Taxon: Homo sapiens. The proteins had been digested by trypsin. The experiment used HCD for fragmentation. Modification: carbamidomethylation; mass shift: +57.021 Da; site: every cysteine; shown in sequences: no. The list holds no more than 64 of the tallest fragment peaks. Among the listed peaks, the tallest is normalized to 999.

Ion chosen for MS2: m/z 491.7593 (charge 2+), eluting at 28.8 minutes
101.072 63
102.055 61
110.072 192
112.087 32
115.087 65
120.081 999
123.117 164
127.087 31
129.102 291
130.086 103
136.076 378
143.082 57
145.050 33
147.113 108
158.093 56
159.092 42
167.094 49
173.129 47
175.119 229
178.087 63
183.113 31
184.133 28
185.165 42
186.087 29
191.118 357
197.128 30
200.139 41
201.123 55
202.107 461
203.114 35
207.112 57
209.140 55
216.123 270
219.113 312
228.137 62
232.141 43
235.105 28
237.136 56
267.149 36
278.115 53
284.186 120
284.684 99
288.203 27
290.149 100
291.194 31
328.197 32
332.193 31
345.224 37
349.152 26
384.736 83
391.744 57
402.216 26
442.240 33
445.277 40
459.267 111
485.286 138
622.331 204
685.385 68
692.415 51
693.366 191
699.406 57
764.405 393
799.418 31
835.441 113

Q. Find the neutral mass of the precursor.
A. First m/z − 1.00728, then × 2: 981.504 Da.

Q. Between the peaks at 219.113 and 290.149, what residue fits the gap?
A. For a gap of 71.036, the match is alanine (A), with residue mass 71.037.

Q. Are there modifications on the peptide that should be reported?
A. Negative.

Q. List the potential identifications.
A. FAAAYNLGR
Reliability: near certain

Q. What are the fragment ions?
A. {"120.08": "immonium F", "764.41": "y_7", "136.08": "immonium Y", "191.12": "a_2", "219.11": "b_2", "175.12": "y_1", "622.33": "y_5", "693.37": "y_6", "835.44": "y_8", "459.27": "y_4", "290.15": "b_3", "115.09": "int AA-CO", "143.08": "int AA", "207.11": "int AY-CO", "158.09": "y_1-NH3", "278.12": "int YN", "232.14": "y_2", "345.22": "y_3", "442.24": "y_4-NH3", "328.20": "y_3-NH3", "112.09": "immonium R-NH3", "235.11": "int AY", "349.15": "int AYN"}

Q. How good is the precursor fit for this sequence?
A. Compared with the calculated m/z (491.7589), the error amounts to +0.8 ppm.

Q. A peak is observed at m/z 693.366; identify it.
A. The m/z 693.366 peak is y_6, meaning the last 6 residues (AYNLGR), charge 1+.